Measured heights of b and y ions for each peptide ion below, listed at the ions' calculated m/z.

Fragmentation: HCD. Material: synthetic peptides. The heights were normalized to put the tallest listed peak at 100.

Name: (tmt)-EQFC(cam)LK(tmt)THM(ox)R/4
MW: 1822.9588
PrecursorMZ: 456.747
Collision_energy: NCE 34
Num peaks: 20
175.119 14 y_1
230.110 3 y_3^2
280.634 3 y_4^2
322.154 5 y_2
344.206 1 y_6^3
359.213 23 b_1
397.549 2 y_7^3
446.572 2 y_8^3
459.213 4 y_3
459.263 35 y_5^2
487.271 100 b_2
515.805 32 y_6^2
550.623 2 b_9^3
560.261 12 y_4
595.820 21 y_7^2
632.860 15 b_6^2
634.340 43 b_3
669.355 5 y_8^2
683.384 5 b_7^2
794.370 12 b_4

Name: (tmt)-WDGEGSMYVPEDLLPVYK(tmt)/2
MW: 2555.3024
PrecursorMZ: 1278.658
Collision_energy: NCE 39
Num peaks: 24
376.276 29 y_1
416.250 10 b_1
531.276 32 b_2
539.339 38 y_2
588.298 4 b_3
638.407 5 y_3
717.341 15 b_4
735.460 100 y_4
774.362 9 b_5
848.544 9 y_5
861.394 20 b_6
961.628 8 y_6
992.435 31 b_7
1076.655 3 y_7
1155.498 45 b_8
1205.698 1 y_8
1254.566 38 b_9
1302.751 17 y_9
1401.819 2 y_10
1480.662 1 b_11
1564.882 2 y_11
1595.689 7 b_12
1708.773 2 b_13
1821.857 2 b_14

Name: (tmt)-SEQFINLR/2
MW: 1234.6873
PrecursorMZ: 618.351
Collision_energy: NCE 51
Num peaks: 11
175.119 64 y_1
288.203 12 y_2
317.202 27 b_1
402.246 6 y_3
446.245 83 b_2
515.330 5 y_4
574.303 100 b_3
662.398 2 y_5
721.372 21 b_4
790.457 3 y_6
834.456 2 b_5

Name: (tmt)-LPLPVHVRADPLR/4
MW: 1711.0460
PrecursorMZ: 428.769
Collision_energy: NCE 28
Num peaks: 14
175.119 7 y_1
321.854 10 y_8^3
343.254 100 b_1
385.256 53 y_3
387.228 39 y_10^3
413.748 9 y_7^2
440.307 5 b_2
443.273 17 b_10^3
443.789 1 b_6^2
482.278 39 y_8^2
531.812 15 y_9^2
553.391 32 b_3
580.338 66 y_10^2
749.512 2 b_5

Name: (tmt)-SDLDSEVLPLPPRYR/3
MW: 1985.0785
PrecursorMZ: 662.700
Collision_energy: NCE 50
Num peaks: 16
175.119 23 y_1
296.172 3 y_4^2
317.202 11 b_1
338.182 8 y_2
344.698 10 y_5^2
432.229 64 b_2
449.767 1 y_7^2
545.313 20 b_3
591.336 5 y_4
660.340 100 b_4
688.389 12 y_5
747.372 39 b_5
801.473 2 y_6
876.415 46 b_6
898.526 6 y_7
975.483 6 b_7

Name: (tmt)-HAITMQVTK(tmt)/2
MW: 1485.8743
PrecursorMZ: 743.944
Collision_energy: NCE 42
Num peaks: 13
367.229 100 b_1
376.276 89 y_1
438.266 90 b_2
477.323 55 y_2
551.350 36 b_3
576.392 29 y_3
652.398 22 b_4
704.450 16 y_4
783.438 16 b_5
835.491 21 y_5
911.497 20 b_6
936.539 21 y_6
1120.660 16 y_8

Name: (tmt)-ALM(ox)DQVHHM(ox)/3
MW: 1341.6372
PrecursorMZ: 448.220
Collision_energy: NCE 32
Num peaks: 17
166.053 21 y_1
220.589 3 y_3^2
270.123 2 y_4^2
301.207 28 b_1
303.112 33 y_2
334.153 2 y_5^2
414.291 100 b_2
440.171 27 y_3
520.773 4 b_7^2
539.240 16 y_4
561.327 21 b_3
667.298 3 y_5
676.354 24 b_4
782.325 7 y_6
804.412 11 b_5
903.481 8 b_6
1040.540 3 b_7

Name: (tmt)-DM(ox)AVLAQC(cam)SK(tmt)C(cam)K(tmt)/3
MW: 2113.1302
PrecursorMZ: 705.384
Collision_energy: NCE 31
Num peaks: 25
345.197 66 b_1
376.276 46 y_1
447.286 16 y_3^2
490.802 32 y_4^2
492.233 18 b_2
536.306 51 y_2
563.270 30 b_3
570.817 43 y_5^2
634.846 53 y_6^2
662.338 76 b_4
670.365 100 y_7^2
726.907 96 y_8^2
775.422 49 b_5
776.441 74 y_9^2
789.923 42 b_10^2
811.960 64 y_10^2
846.459 36 b_6
869.938 26 b_11^2
885.477 50 y_11^2
893.564 14 y_3
974.518 17 b_7
1140.627 34 y_5
1268.686 16 y_6
1339.723 21 y_7
1452.807 8 y_8

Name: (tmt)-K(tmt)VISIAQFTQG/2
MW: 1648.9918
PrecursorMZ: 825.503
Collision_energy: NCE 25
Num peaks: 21
204.098 24 y_2
305.146 29 y_3
452.214 14 y_4
500.352 14 b_5^2
535.871 18 b_6^2
580.273 8 y_5
587.428 7 b_1
599.900 90 b_7^2
651.310 5 y_6
673.434 83 b_8^2
686.497 6 b_2
723.958 100 b_9^2
787.987 62 b_10^2
799.581 14 b_3
851.426 2 y_8
886.613 7 b_4
999.697 13 b_5
1070.734 16 b_6
1198.792 18 b_7
1345.861 11 b_8
1446.908 6 b_9

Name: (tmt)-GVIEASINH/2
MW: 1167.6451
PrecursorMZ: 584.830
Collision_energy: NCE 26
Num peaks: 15
156.077 90 y_1
270.120 59 y_2
287.192 2 b_1
383.204 7 y_3
386.260 7 b_2
470.236 6 y_4
499.344 10 b_3
541.273 8 y_5
628.387 25 b_4
670.315 2 y_6
699.424 26 b_5
783.400 3 y_7
786.456 65 b_6
899.540 52 b_7
1013.583 100 b_8

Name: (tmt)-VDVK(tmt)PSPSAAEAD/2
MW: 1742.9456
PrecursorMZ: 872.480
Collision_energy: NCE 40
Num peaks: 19
134.045 10 y_1
205.082 8 y_2
329.239 26 b_1
444.266 100 b_2
542.842 36 b_6^2
543.334 37 b_3
591.368 4 b_7^2
634.884 63 b_8^2
660.284 6 y_7
670.403 56 b_9^2
705.922 37 b_10^2
770.443 26 b_11^2
805.961 3 b_12^2
844.368 6 y_9
900.592 21 b_4
997.645 1 b_5
1084.677 4 b_6
1201.626 3 y_10
1300.695 2 y_11